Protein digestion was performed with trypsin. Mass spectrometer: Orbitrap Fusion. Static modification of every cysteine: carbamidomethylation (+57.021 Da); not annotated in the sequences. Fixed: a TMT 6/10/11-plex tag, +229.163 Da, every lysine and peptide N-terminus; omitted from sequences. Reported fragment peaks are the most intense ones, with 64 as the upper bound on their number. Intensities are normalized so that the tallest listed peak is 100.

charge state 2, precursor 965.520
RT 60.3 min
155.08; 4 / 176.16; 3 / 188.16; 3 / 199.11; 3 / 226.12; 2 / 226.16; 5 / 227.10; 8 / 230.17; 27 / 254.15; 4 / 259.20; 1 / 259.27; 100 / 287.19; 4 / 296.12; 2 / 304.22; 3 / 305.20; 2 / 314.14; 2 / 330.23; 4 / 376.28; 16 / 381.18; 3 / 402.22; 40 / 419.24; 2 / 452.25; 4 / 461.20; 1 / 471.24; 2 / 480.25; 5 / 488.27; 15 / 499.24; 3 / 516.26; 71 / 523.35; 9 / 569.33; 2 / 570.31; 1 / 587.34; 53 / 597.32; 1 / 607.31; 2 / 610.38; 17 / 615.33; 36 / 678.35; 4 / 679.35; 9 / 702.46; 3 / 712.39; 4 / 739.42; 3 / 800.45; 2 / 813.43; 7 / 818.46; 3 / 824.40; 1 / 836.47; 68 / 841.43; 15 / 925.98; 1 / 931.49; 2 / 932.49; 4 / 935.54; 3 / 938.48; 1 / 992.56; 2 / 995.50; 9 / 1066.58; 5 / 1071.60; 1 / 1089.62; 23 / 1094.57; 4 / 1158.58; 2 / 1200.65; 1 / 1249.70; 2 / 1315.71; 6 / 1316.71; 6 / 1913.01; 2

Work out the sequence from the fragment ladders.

Converting the precursor at m/z 965.520 (2+) to neutral mass gives 1929.025 Da.

Starting from water plus a proton (19.018), the y series reads from the C-terminus:
y1 376.28: +357.26 = K(+229.16)
y2 523.35: +147.07 = F
y3 610.38: +87.03 = S
y4 739.42: +129.04 = E
y5 836.47: +97.05 = P
y6 935.54: +99.07 = V
y7 992.56: +57.02 = G
y8 1089.62: +97.06 = P
y10 1315.71: +226.09 = a gap consistent with E + P
Last y -> MH+ (whole peptide): 614.32 = a gap, not read here

b ions in order from the N-terminus, measured from a proton (1.007):
b1 287.19: +286.18 = G with the terminal +229.16
b2 402.22: +115.03 = D
b3 516.26: +114.04 = N
b4 615.33: +99.07 = V
b5 712.39: +97.06 = P
b6 841.43: +129.04 = E
b7 938.48: +97.05 = P
b8 995.50: +57.02 = G
b9 1094.57: +99.07 = V

GDNVPEPGVPESFK matches; calculated mass 1929.025 Da.

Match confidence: 99%
Fragment ions: 155.08 = int PG, 199.11 = int PE-CO, 227.10 = int PE, 230.17 = whole tag, 254.15 = int PGV, 259.20 = a(1), 287.19 = b(1), 296.12 = int PES-H2O, 314.14 = int PES, 376.28 = y(1), 381.18 = int PEPG, 402.22 = b(2), 461.20 = int PESF, 480.25 = int PEPGV, 488.27 = a(3), 499.24 = b(3)-NH3, 516.26 = b(3), 523.35 = y(2), 587.34 = a(4), 597.32 = b(4)-H2O, 610.38 = y(3), 615.33 = b(4), 712.39 = b(5), 739.42 = y(4), 813.43 = y(13)-H2O²⁺, 818.46 = y(5)-H2O, 824.40 = b(6)-NH3, 836.47 = y(5), 841.43 = b(6), 935.54 = y(6), 938.48 = b(7), 992.56 = y(7), 995.50 = b(8), 1066.58 = a(9), 1071.60 = y(8)-H2O, 1089.62 = y(8), 1094.57 = b(9), 1200.65 = y(9)-H2O, 1315.71 = y(10), 1316.71 = y(10) isotope